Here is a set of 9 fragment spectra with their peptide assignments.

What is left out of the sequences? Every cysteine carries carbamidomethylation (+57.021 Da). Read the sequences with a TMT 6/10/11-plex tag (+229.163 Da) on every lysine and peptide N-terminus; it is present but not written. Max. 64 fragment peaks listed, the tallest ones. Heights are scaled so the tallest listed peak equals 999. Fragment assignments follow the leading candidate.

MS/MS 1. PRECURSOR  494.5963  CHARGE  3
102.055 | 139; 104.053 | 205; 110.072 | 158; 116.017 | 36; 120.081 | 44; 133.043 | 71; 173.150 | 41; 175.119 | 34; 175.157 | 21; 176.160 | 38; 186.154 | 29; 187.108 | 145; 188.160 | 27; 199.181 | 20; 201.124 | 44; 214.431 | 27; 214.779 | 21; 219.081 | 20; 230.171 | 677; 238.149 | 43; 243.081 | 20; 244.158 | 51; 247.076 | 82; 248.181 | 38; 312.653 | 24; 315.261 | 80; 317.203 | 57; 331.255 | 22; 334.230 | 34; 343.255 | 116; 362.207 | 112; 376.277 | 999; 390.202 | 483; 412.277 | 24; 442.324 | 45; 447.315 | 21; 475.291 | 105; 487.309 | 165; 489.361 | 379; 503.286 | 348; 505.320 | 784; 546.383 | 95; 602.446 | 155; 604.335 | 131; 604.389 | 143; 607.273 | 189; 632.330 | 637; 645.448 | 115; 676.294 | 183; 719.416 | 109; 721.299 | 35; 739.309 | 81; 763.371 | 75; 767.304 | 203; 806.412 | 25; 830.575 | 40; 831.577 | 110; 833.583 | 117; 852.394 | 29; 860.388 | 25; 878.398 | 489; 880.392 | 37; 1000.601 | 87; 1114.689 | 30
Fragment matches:
376.277,y1 +K
505.320,y2 +E
604.389,y3 +V
719.416,y4 +D
390.202,b1 +C
503.286,b2 +L
632.330,b3 +E
763.371,b4 +M
878.398,b5 +D
487.309,y2-H2O
244.158,y2-H2O++
860.388,b5-H2O
362.207,a1
475.291,a2
604.335,a3
219.081,int. MD-CO
247.076,int. MD
102.055,Imm-E
104.053,Imm-M
133.043,Imm-C(cam)
230.171,cleaved tag
Best match: CLEMDVEK
Posterior probability: 99%
Elemental formula: C57[13C]8H110N12[15N]2O20S2
Monoisotopic mass: 1480.7671 Da
Error: -0.0 ppm
Matched intensity: 65%
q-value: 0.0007
Observed mass: 1480.767 Da
Stretches of unproven order: none

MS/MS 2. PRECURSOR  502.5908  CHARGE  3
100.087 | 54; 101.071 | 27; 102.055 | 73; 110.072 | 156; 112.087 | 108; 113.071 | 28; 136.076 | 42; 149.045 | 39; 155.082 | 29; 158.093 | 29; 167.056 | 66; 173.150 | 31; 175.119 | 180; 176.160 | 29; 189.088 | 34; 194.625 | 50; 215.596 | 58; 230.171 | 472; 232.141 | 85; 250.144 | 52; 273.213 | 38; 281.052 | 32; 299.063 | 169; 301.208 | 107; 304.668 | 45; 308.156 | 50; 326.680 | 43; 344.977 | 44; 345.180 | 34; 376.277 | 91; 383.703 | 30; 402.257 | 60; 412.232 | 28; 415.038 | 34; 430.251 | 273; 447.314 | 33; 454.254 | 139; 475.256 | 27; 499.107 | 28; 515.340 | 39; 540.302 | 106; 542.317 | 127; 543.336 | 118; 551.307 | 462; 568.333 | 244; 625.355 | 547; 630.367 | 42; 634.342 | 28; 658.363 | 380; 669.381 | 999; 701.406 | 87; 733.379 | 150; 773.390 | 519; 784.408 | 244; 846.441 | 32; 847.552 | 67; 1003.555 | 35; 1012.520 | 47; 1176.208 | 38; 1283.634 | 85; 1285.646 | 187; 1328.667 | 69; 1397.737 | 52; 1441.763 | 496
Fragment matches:
175.119,y1 +R
232.141,y2 +G
194.625,y3++ +R
733.379,y6 +TPM[Oxidation]
301.208,b1 +A
430.251,b2 +E
543.336,b3 +L
658.363,b4 +D
773.390,b5 +D
158.093,y1-NH3
568.333,y5-CH4SO
308.156,y5-NH3++
669.381,y6-CH4SO
784.408,y7-CH4SO
1012.520,y9-CH4SO
273.213,a1
402.257,a2
515.340,a3
630.367,a4
102.055,Imm-E
112.087,Imm-R-NH3
230.171,cleaved tag
Best match: AELDDTPM[Oxidation]RGR
Posterior probability: 99%
Elemental formula: C58[13C]4H105N18[15N]O22S
Monoisotopic mass: 1504.7507 Da
Error: -0.1 ppm
Matched intensity: 53%
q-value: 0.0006
Protein's organism: Homo sapiens
Observed mass: 1504.751 Da
Stretches of unproven order: T6-M8

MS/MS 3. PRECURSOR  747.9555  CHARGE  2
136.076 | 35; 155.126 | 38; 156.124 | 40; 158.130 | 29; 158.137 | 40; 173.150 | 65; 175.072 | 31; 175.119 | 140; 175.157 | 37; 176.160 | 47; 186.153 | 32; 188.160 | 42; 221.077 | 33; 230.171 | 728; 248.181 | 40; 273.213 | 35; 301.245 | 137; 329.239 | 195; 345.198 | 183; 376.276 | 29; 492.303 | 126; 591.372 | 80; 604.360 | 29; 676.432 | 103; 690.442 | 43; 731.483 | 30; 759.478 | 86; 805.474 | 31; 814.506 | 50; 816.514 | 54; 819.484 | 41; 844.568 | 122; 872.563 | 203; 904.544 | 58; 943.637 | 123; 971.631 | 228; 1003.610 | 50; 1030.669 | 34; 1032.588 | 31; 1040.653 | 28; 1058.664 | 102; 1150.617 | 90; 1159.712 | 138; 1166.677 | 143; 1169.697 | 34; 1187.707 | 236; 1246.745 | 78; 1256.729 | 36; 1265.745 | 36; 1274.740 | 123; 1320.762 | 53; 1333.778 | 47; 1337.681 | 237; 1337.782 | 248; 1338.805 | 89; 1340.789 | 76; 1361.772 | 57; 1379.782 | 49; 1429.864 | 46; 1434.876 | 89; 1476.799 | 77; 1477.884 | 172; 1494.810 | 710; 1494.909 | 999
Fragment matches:
175.119,y1 +R
676.432,y4 +GSK
805.474,y5 +E
904.544,y6 +V
1003.610,y7 +V
1166.677,y8 +Y
329.239,b1 +V
492.303,b2 +Y
591.372,b3 +V
690.442,b4 +V
819.484,b5 +E
301.245,a1
1494.909,p
136.076,Imm-Y
230.171,cleaved tag
Best match: VYVVEGSKR
Posterior probability: 99%
Elemental formula: C62[13C]8H117N15[15N]2O18
Monoisotopic mass: 1493.8972 Da
Error: -0.5 ppm
Matched intensity: 39%
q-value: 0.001
Protein's organism: Homo sapiens
Observed mass: 1493.896 Da
Stretches of unproven order: G6-K8

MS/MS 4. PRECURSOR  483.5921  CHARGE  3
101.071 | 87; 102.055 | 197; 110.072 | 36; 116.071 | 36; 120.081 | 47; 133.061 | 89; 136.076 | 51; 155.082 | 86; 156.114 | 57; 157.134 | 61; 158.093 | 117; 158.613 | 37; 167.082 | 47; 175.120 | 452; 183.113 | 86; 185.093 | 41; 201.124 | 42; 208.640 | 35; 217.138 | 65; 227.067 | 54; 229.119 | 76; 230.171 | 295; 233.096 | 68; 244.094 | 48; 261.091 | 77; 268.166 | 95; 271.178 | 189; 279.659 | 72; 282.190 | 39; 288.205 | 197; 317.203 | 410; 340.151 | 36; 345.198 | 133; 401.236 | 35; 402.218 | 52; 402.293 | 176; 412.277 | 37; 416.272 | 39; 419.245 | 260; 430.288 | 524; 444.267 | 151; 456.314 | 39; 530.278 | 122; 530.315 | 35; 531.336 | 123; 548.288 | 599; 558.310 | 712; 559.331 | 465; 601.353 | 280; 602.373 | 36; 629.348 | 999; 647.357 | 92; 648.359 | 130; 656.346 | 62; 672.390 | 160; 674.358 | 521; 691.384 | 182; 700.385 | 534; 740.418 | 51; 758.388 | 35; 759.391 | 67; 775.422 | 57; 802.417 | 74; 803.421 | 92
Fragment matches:
175.120,y1 +R
288.205,y2 +L
419.245,y3 +M
548.288,y4 +E
647.357,y5 +V
775.422,y6 +Q
317.203,b1 +S
430.288,b2 +L
559.331,b3 +E
674.358,b4 +D
802.417,b5 +Q
158.093,y1-NH3
271.178,y2-NH3
401.236,y3-H2O
402.218,y3-NH3
530.278,y4-H2O
629.348,y5-H2O
758.388,y6-NH3
412.277,b2-H2O
656.346,b4-H2O
402.293,a2
531.336,a3
201.124,int. VE-CO
229.119,int. VE
233.096,int. EM-CO
244.094,int. DQ
261.091,int. EM
101.071,Imm-Q
102.055,Imm-E
230.171,cleaved tag
Best match: SLEDQVEMLR
Posterior probability: 99%
Elemental formula: C58[13C]4H106N15[15N]O21S
Monoisotopic mass: 1447.7544 Da
Error: +0.1 ppm
Matched intensity: 64%
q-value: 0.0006
Protein's organism: Homo sapiens
Observed mass: 1447.754 Da
Stretches of unproven order: none

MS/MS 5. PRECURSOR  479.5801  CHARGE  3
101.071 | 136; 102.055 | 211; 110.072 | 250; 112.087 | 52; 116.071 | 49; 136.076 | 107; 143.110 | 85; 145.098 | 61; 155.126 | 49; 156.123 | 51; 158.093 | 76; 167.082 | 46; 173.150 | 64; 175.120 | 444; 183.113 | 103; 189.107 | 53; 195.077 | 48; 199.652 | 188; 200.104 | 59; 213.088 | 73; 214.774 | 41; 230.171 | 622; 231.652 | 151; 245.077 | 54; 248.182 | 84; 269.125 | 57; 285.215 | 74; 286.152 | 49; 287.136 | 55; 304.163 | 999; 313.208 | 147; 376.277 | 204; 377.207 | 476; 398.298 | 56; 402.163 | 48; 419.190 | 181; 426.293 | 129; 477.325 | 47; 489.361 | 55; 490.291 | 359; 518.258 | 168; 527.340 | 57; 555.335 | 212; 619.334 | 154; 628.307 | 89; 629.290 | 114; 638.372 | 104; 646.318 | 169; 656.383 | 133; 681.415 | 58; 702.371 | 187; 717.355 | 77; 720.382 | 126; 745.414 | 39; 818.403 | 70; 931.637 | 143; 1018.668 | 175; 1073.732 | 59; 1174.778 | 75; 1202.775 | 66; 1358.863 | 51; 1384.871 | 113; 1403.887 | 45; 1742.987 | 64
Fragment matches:
175.120,y1 +R
304.163,y2 +E
419.190,y3 +D
518.258,y4 +V
646.318,y5 +Q
717.355,y6 +A
818.403,y7 +T
377.207,b1 +M[Oxidation]
490.291,b2 +I
619.334,b3 +E
720.382,b4 +T
158.093,y1-NH3
286.152,y2-H2O
287.136,y2-NH3
402.163,y3-NH3
628.307,y5-H2O
629.290,y5-NH3
426.293,b2-CH4SO
555.335,b3-CH4SO
656.383,b4-CH4SO
702.371,b4-H2O
200.104,int. AQ
245.077,int. DE
101.071,Imm-Q
102.055,Imm-E
112.087,Imm-R-NH3
230.171,cleaved tag
Best match: M[Oxidation]IETAQVDER
Posterior probability: 99%
Elemental formula: C56[13C]4H102N15[15N]O22S
Monoisotopic mass: 1435.7180 Da
Error: +0.3 ppm
Matched intensity: 63%
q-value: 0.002
Protein's organism: Homo sapiens
Observed mass: 1435.718 Da
Stretches of unproven order: none

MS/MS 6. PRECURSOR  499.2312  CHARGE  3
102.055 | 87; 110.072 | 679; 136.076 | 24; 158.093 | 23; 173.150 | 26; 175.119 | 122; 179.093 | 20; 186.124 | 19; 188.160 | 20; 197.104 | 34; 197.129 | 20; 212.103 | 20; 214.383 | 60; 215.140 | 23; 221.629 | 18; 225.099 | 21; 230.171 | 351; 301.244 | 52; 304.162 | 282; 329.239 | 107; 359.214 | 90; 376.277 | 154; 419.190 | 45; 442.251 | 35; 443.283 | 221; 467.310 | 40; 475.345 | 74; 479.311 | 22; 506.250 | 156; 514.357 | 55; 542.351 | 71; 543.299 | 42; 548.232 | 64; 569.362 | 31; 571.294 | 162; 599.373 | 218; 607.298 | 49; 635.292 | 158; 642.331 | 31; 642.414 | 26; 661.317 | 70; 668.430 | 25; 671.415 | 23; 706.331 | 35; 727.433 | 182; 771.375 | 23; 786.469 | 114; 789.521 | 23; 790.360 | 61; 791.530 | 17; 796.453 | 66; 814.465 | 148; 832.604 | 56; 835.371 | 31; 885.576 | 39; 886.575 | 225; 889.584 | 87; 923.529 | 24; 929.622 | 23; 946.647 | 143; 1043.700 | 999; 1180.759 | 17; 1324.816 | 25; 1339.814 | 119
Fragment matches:
175.119,y1 +R
304.162,y2 +E
419.190,y3 +D
548.232,y4 +E
661.317,y5 +L
790.360,y6 +E
359.214,b1 +E
506.250,b2 +M[Oxidation]
635.292,b3 +E
706.331,b4 +A
835.371,b5 +E
158.093,y1-NH3
442.251,b2-CH4SO
571.294,b3-CH4SO
642.331,b4-CH4SO
771.375,b5-CH4SO
607.298,a3
102.055,Imm-E
230.171,cleaved tag
Best match: EM[Oxidation]EAELEDER
Posterior probability: 99%
Elemental formula: C57[13C]4H99N14[15N]O26S
Monoisotopic mass: 1494.6711 Da
Error: +0.5 ppm
Matched intensity: 30%
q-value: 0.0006
Protein's organism: Homo sapiens
Observed mass: 1494.672 Da
Stretches of unproven order: none

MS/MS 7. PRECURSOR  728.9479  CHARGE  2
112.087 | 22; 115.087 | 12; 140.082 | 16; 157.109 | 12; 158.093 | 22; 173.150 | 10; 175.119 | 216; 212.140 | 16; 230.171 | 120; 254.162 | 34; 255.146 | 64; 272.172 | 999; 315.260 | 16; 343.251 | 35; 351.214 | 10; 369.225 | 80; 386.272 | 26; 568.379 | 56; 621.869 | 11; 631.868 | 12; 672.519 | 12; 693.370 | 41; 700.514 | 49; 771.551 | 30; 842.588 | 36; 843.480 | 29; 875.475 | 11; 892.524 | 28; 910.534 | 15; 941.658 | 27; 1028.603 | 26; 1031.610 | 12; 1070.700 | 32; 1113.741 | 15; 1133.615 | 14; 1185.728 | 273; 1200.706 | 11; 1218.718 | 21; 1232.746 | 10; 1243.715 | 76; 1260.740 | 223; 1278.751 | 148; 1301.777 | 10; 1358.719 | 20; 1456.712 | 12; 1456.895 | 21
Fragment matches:
175.119,y1 +R
272.172,y2 +P
700.514,b2 +IK
771.551,b3 +A
842.588,b4 +A
941.658,b5 +V
1070.700,b6 +E
1185.728,b7 +D
157.109,y1-H2O
158.093,y1-NH3
254.162,y2-H2O
255.146,y2-NH3
315.260,a1
672.519,a2
1456.895,p
112.087,Imm-R-NH3
230.171,cleaved tag
Best match: IKAAVEDPR
Posterior probability: 99%
Elemental formula: C59[13C]8H115N15[15N]2O18
Monoisotopic mass: 1455.8815 Da
Error: -0.2 ppm
Matched intensity: 66%
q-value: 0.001
Protein's organism: Homo sapiens
Observed mass: 1455.881 Da
Stretches of unproven order: I1-K2

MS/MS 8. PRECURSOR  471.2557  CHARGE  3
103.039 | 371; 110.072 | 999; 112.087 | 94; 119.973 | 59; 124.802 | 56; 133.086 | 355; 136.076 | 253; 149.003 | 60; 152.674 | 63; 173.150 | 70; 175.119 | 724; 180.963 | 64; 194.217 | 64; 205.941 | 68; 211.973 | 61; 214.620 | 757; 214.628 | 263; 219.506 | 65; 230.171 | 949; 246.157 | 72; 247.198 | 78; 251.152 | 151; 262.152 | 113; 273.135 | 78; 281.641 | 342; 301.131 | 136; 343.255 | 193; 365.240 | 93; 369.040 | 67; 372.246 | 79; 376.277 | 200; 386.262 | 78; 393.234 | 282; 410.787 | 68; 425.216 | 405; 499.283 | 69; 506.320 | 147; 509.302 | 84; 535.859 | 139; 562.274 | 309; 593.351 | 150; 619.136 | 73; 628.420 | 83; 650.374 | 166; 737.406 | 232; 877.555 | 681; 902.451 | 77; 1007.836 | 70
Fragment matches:
175.119,y1 +R
262.152,y2 +S
425.216,y3 +Y
562.274,y4 +H
281.641,y4++
393.234,b1 +Y
506.320,b2 +I
593.351,b3 +S
650.374,b4 +G
737.406,b5 +S
365.240,a1
251.152,int. IH
273.135,int. HY-CO
301.131,int. HY
110.072,Imm-H
112.087,Imm-R-NH3
136.076,Imm-Y
230.171,cleaved tag
Best match: YISGSIHYSR
Posterior probability: 99%
Elemental formula: C61[13C]4H99N16[15N]O18
Monoisotopic mass: 1410.7459 Da
Error: -0.4 ppm
Matched intensity: 56%
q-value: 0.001
Protein's organism: Homo sapiens
Observed mass: 1410.745 Da
Stretches of unproven order: none

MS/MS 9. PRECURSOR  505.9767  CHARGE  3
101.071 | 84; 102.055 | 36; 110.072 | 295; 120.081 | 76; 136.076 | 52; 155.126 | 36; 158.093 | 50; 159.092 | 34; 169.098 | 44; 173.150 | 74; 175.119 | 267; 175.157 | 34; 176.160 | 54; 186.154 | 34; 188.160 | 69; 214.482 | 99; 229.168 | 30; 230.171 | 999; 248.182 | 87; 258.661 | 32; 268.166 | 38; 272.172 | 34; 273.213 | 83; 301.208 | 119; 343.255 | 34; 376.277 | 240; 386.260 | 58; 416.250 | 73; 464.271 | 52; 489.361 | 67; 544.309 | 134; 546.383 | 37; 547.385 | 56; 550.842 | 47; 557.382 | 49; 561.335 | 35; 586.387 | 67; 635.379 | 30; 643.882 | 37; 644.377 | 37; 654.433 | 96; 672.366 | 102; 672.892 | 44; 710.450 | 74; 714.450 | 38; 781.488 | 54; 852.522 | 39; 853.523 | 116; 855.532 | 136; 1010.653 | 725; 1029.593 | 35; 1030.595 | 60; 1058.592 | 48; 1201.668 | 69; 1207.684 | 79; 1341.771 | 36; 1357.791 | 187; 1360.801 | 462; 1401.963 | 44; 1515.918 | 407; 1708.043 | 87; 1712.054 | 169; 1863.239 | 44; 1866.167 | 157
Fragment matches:
175.119,y1 +R
550.842,y7++
416.250,b1 +W
544.309,b2 +Q
672.366,b3 +Q
158.093,y1-NH3
586.387,y3-NH3
714.450,y4-NH3
644.377,a3
1515.918,p
101.071,Imm-Q
159.092,Imm-W
230.171,cleaved tag
Best match: WQQLQAKR
Posterior probability: 90%
Elemental formula: C63[13C]8H116N18[15N]2O16
Monoisotopic mass: 1514.9087 Da
Error: -0.3 ppm
Matched intensity: 33%
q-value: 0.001
Protein's organism: Homo sapiens
Observed mass: 1514.908 Da
Stretches of unproven order: L4-K7

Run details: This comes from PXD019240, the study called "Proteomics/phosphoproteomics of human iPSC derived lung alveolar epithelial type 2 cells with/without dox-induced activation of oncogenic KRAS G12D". The biological material was derived from Homo sapiens. For digestion, trypsin was used. Acquisition instrument: Q Exactive HF-X. These are deconvoluted peaks, so an ion of higher charge, the precursor included, can appear at its 1+ m/z.